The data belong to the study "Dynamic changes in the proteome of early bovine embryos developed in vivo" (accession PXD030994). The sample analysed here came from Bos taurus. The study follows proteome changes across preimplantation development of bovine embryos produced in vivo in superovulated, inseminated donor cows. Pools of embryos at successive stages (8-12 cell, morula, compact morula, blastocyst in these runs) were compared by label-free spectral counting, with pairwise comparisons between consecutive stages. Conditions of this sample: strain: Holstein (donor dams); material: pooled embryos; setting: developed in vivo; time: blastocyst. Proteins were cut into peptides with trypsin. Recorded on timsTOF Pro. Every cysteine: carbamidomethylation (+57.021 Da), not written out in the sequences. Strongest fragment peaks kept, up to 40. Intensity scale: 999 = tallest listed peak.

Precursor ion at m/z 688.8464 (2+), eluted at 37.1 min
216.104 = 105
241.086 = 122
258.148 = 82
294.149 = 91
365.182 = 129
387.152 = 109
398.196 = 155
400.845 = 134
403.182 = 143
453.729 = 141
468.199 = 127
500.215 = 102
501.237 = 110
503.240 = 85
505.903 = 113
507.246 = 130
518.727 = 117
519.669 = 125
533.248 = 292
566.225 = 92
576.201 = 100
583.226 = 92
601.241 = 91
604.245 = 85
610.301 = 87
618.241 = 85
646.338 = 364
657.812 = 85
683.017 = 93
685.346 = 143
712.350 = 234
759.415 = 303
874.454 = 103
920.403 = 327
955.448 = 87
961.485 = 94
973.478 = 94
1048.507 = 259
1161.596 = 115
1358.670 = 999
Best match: QSLSSDIIEEQK (99%)
Formula: C57H97N15O24 | Error: -3.5 ppm | Intensity explained: 34% | Cleavages seen: 8 of 11 | Protein match: Ribosyldihydronicotinamide dehydrogenase [quinone] (NQO2, Q3SZT2) | Precursor neutral mass: 1375.678 Da
Fragment matches:
| m/z | ion |
|---|---|
| 533.248 | y4+ |
| 646.338 | y5+ |
| 759.415 | y6+ |
| 874.454 | y7+ |
| 961.485 | y8+ |
| 1048.507 | y9+ |
| 1161.596 | y10+ |
| 503.240 | b5+ |
| 973.478 | b9+ |
| 258.148 | y2-NH3+ |
| 398.196 | b4-H2O+ |
| 601.241 | b6-NH3+ |
| 403.182 | int. LSSD |